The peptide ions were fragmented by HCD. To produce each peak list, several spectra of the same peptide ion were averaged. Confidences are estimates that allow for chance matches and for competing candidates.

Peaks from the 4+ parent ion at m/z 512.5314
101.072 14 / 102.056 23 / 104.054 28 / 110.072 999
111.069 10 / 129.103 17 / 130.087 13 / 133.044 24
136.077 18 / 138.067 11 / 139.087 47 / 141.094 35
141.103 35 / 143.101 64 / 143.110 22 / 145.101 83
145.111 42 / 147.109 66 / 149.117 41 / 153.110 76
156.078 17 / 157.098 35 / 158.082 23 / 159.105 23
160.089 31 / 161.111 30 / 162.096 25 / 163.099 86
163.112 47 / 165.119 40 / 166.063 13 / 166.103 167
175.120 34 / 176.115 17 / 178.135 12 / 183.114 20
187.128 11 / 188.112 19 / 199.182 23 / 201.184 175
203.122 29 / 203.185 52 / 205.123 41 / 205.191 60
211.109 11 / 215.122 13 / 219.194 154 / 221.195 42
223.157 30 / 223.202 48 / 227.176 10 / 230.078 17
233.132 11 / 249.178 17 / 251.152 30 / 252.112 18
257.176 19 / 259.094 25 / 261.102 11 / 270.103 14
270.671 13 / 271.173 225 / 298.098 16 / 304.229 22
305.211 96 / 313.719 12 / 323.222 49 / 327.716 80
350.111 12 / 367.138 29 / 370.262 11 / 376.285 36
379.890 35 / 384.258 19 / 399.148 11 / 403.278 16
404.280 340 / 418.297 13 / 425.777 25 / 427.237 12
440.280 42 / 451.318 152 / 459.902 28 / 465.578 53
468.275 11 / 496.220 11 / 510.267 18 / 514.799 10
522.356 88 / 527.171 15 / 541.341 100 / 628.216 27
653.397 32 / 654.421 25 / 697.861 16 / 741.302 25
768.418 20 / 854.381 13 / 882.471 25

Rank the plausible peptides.
(itraq8)-VHLITC(cam)HNDMAK(itraq8) (confident, 99%)

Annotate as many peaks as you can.
y1 at 451.318; y2 at 522.356; y3 at 653.397; y4 at 768.418; y5 at 882.471; y6++ at 510.267; b1 at 404.280; b2 at 541.341; b2++ at 271.173; b3 at 654.421; b3++ at 327.716; b4++ at 384.258; b6++ at 514.799; b8+++ at 427.237; b9++ at 697.861; b9+++ at 465.578; b5-H2O++ at 425.777; a1 at 376.285; internal-LI-CO at 199.182; internal-HL-CO at 223.157; internal-LI at 227.176; internal-ND at 230.078; internal-HL at 251.152; internal-HN at 252.112; internal-C(cam)H-CO at 270.103; internal-C(cam)H at 298.098; internal-HND at 367.138; internal-TC(cam)H at 399.148; internal-C(cam)HND at 527.171; Imm-M at 104.054; Imm-H at 110.072; Imm-C(cam) at 133.044; tag ion at 305.211